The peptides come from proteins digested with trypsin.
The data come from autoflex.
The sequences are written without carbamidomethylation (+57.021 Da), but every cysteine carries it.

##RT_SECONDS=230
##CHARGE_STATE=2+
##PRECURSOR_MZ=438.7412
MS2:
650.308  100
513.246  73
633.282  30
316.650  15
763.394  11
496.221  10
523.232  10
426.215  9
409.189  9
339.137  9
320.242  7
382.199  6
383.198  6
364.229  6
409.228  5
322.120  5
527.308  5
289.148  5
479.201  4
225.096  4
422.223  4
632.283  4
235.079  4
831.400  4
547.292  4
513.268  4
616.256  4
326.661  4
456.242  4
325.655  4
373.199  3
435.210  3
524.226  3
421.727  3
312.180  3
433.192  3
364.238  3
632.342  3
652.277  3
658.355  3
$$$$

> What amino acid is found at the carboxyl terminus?
Arginine (R)

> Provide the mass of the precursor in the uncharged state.
The neutral mass is 875.468 Da, from (m/z − 1.00728) × 2.

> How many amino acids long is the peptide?
It has 7 residues.

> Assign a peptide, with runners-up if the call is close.
LIHSNHR
P(correct): 0.99

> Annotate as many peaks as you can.
int HS 225.096 | y2 312.180 | y5-H2O++ 316.650 | y5++ 325.655 | int HSN 339.137 | b3 364.238 | y6-H2O++ 373.199 | y6++ 382.199 | y3-NH3 409.189 | y3 426.215 | y4-NH3 496.221 | y4 513.246 | b5-H2O 547.292 | y5-NH3 633.282 | y5 650.308 | y6 763.394

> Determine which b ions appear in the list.
b3.

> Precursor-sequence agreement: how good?
Error in ppm: -5.4 (calculated m/z 438.7436).

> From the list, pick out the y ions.
y2, y3, y4, y5 and y6.